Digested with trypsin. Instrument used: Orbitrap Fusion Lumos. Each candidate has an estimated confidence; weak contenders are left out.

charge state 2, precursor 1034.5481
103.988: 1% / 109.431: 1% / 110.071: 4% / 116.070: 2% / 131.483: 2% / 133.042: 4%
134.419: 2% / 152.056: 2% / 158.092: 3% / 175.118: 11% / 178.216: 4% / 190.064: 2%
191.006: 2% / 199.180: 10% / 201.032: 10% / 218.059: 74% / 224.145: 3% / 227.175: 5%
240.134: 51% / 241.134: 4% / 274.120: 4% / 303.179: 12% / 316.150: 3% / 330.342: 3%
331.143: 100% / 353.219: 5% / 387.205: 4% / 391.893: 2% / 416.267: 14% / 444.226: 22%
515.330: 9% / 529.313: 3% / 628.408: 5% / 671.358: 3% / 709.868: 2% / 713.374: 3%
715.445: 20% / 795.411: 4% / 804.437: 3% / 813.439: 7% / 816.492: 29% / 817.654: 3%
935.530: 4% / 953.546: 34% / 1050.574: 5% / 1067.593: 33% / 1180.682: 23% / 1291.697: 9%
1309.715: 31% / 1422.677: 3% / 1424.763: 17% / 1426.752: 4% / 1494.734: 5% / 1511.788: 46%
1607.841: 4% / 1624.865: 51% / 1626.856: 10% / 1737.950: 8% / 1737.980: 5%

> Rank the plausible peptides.
GC(+57.02)LILSDELNHTSLVLGAR
Estimated probability: 99%

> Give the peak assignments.
175.118 y1
303.179 y3
416.267 y4
515.330 y5
628.408 y6
715.445 y7
816.492 y8
953.546 y9
1067.593 y10
1180.682 y11
1309.715 y12
1424.763 y13
1511.788 y14
1624.865 y15
1737.950 y16
218.059 b2
331.143 b3
444.226 b4
158.092 y1-NH3
935.530 y9-H2O
1050.574 y10-NH3
1291.697 y12-H2O
1494.734 y14-NH3
1607.841 y15-NH3
1422.677 b13-H2O
190.064 a2
199.180 internal-LI-CO
227.175 internal-LI
274.120 internal-C(+57.02)L
316.150 internal-LSD
387.205 internal-C(+57.02)LI
110.071 immonium H
133.042 immonium C(cam)

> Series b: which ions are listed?
b2, b3 and b4.

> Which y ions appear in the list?
y1, y3, y4, y5, y6, y7, y8, y9, y10, y11, y12, y13, y14, y15 and y16.

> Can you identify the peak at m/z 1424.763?
The peak at m/z 1424.763 is the ion y13, which here means the last 13 residues (DELNHTSLVLGAR), charge 1+.

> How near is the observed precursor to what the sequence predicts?
Calculated m/z: 1034.5464; error: +1.6 ppm.